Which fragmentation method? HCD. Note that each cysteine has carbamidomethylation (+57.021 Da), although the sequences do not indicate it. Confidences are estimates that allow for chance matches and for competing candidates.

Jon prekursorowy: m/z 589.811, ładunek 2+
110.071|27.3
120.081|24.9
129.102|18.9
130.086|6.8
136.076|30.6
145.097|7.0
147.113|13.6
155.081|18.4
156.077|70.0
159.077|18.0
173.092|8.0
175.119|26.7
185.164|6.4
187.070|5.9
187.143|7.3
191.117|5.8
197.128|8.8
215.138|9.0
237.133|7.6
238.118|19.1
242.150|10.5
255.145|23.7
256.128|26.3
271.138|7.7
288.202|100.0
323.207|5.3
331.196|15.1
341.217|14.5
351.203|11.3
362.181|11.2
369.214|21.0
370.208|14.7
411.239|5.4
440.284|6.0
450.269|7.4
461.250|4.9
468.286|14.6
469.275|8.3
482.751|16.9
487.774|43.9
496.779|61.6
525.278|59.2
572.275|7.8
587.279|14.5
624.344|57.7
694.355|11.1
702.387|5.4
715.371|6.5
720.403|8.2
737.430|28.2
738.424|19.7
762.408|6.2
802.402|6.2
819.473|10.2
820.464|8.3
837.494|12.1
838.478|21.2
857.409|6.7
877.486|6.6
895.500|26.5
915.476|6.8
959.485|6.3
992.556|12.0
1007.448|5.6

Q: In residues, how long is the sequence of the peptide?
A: The peptide is 12 residues long.

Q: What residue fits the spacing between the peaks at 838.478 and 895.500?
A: The step is 57.022; glycine (G) has residue mass 57.021 and matches it.

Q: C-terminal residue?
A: H = histidine.

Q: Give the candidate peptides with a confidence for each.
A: DAPGTLVGNVVH
Match confidence: very high, 99%

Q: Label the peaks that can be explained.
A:
110.071 → H immonium
155.081 → internal-PG
156.077 → y1
159.077 → a2
187.070 → b2
187.143 → internal-TL-CO
197.128 → internal-TL-H2O
215.138 → internal-TL
237.133 → y2-H2O
255.145 → y2
256.128 → a3
271.138 → internal-VGN
369.214 → internal-PGTL
370.208 → internal-VGNV
487.774 → y10-H2O++
496.779 → y10++
525.278 → y5
624.344 → y6
720.403 → y7-NH3
737.430 → y7
820.464 → y8-H2O
838.478 → y8
877.486 → y9-H2O
895.500 → y9
992.556 → y10

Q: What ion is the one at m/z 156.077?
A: The ion observed at m/z 156.077 is y1. It represents the last residue (H), charge 1+.

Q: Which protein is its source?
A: Neurexophilin-2 (NXPH2, O95156), residues 38 to 49.

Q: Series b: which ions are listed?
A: b2.

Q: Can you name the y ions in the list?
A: y1, y2, y5, y6, y7, y8, y9 and y10.